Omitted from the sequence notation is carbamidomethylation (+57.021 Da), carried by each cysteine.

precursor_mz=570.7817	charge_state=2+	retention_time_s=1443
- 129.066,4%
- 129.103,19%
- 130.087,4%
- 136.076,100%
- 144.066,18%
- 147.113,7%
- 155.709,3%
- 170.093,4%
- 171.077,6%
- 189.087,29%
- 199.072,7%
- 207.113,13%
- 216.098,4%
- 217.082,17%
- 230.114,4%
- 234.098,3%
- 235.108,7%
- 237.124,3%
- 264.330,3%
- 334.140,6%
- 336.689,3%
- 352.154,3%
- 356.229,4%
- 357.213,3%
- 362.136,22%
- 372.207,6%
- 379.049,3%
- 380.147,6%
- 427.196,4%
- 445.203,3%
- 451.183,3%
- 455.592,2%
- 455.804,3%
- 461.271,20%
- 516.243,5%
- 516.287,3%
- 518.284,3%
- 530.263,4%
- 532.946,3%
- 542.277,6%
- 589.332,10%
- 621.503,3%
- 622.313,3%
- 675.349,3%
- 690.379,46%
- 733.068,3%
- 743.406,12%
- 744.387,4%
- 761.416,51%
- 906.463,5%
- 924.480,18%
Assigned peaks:
y1-H2O	129.103
y1-NH3	130.087
imm. Y	136.076
y1	147.113
a2	189.087
b2-H2O	199.072
int. YA-CO	207.113
int. QS	216.098
b2	217.082
int. TQ	230.114
int. YA	235.108
y6-H2O++	336.689
a3	352.154
y3-H2O	356.229
y3-NH3	357.213
b3-H2O	362.136
y7-H2O++	372.207
b3	380.147
int. TQSQ	445.203
b4	451.183
y4	461.271
y5	589.332
y6	690.379
y7-H2O	743.406
y7-NH3	744.387
y7	761.416
y8-H2O	906.463
y8	924.480
Likeliest peptide: DTYATQSQVK
Chance of being right: 0.99
Close rivals: nothing close
Modified residues: none
Calculated monoisotopic mass: 1139.5459 Da
Mass error: +2.6 ppm
Intensity explained: 81%
Bond coverage: 6 of 9
Taxon: Trichoplusia ni
Precursor neutral mass: 1139.549 Da
Order taken from the database: D1-T2, S7-V9

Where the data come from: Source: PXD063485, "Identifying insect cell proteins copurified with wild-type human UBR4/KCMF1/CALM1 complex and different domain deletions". The sample was prepared from Trichoplusia ni. The digest was prepared with Asp-N. The mass spectrometer used was Orbitrap Exploris 480, with HCD as the fragmentation method.